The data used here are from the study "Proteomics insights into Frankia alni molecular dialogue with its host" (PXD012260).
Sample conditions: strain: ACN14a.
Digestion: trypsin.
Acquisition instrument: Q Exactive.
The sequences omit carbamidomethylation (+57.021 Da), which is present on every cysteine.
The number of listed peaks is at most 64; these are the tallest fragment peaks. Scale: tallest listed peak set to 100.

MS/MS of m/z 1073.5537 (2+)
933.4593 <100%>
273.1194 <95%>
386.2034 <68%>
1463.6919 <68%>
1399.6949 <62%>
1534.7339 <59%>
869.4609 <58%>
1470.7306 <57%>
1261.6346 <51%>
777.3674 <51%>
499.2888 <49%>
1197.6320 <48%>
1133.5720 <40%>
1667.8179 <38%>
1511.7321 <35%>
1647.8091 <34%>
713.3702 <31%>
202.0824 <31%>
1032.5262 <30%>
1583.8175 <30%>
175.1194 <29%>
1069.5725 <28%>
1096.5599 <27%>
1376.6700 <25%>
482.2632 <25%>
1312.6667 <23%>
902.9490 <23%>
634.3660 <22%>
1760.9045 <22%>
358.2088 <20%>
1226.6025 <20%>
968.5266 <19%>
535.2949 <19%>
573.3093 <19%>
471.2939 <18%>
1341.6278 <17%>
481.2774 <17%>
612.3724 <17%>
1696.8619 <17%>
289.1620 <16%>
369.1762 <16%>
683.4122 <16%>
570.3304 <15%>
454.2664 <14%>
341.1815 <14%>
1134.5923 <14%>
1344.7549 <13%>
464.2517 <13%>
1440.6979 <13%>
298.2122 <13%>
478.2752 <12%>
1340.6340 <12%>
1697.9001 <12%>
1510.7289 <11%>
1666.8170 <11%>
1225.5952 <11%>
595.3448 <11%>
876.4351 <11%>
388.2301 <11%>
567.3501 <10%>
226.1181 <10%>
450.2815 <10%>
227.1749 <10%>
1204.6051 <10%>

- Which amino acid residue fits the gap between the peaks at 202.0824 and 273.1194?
  For a gap of 71.0370, the match is alanine (A), with residue mass 71.0371.

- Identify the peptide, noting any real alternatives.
  SNAILLASDGATVGVGM[+15.9949]GQVNR
Estimated probability: 99%

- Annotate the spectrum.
  175.1194 (y1), 202.0824 (b2), 227.1749 (internal IL), 273.1194 (b3), 289.1620 (y2), 298.2122 (internal AIL), 358.2088 (a4), 369.1762 (b4-NH3), 386.2034 (b4), 388.2301 (y3), 471.2939 (a5), 481.2774 (b5-H2O), 482.2632 (b5-NH3), 499.2888 (b5), 573.3093 (y5), 595.3448 (b6-NH3), 612.3724 (b6), 683.4122 (b7), 713.3702 (y7-CH4SO), 777.3674 (y7), 869.4609 (y9-CH4SO), 876.4351 (y8), 933.4593 (y9), 968.5266 (y10-CH4SO), 1032.5262 (y10), 1069.5725 (y11-CH4SO), 1096.5599 (b12-H2O), 1133.5720 (y11), 1197.6320 (y13-CH4SO), 1204.6051 (y12), 1261.6346 (y13), 1312.6667 (y14-CH4SO), 1376.6700 (y14), 1399.6949 (y15-CH4SO), 1463.6919 (y15), 1470.7306 (y16-CH4SO), 1534.7339 (y16), 1583.8175 (y17-CH4SO), 1647.8091 (y17), 1760.9045 (y18)

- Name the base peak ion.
  m/z 933.4593 represents y9, namely the last 9 residues (GVGMGQVNR), charge 1+.